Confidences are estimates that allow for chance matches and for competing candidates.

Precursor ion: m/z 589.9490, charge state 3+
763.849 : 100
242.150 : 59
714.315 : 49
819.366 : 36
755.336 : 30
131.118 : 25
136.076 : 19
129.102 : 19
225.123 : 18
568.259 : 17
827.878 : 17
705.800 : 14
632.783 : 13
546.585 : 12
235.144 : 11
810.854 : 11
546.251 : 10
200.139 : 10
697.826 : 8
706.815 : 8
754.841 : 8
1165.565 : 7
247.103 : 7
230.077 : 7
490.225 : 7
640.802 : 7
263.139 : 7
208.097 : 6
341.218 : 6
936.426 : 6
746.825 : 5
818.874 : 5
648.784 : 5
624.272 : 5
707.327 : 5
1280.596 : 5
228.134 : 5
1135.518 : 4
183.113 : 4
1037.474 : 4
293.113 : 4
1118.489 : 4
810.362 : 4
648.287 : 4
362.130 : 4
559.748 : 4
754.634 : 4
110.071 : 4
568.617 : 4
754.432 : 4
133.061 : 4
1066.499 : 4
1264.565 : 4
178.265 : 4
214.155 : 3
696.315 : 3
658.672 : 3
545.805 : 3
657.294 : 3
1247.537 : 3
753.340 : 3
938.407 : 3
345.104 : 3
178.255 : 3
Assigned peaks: 763.849 [y(13)²⁺], 242.150 [b(2)], 714.315 [y(12)²⁺], 819.366 [y(14)-NH3²⁺], 755.336 [y(13)-NH3²⁺], 136.076 [imm. Y], 225.123 [b(2)-NH3], 568.259 [y(10)²⁺], 827.878 [y(14)²⁺], 705.800 [y(12)-NH3²⁺], 632.783 [y(11)²⁺], 235.144 [VY-CO internal], 200.139 [QV-CO internal], 754.841 [y(13)-H2O²⁺], 247.103 [y(2)], 230.077 [y(2)-NH3], 490.225 [y(4)], 263.139 [VY internal], 341.218 [b(3)], 818.874 [y(14)-H2O²⁺], 624.272 [y(11)-NH3²⁺], 228.134 [QV internal], 1135.518 [y(10)], 293.113 [YE internal], 1118.489 [y(10)-NH3], 362.130 [y(3)], 559.748 [y(10)-NH3²⁺], 133.061 [y(1)], 1264.565 [y(11)], 214.155 [a(2)], 1247.537 [y(11)-NH3], 345.104 [y(3)-NH3]
Interpretation: IQVYEGERAMTKDNN
Certainty: 0.99
Formula: C73H118N22O27S
Precursor error: -0.3 ppm
Share of listed intensity explained: 71%
Bonds covered: 9 of 14
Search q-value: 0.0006
Observed mass: 1766.825 Da
Order not fixed by the main ion series: G6-T11

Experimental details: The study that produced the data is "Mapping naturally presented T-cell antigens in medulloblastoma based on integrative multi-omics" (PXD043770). Organism: Homo sapiens. Protease treatment was omitted before the peptides were measured. Measured on Orbitrap Fusion Lumos (HCD).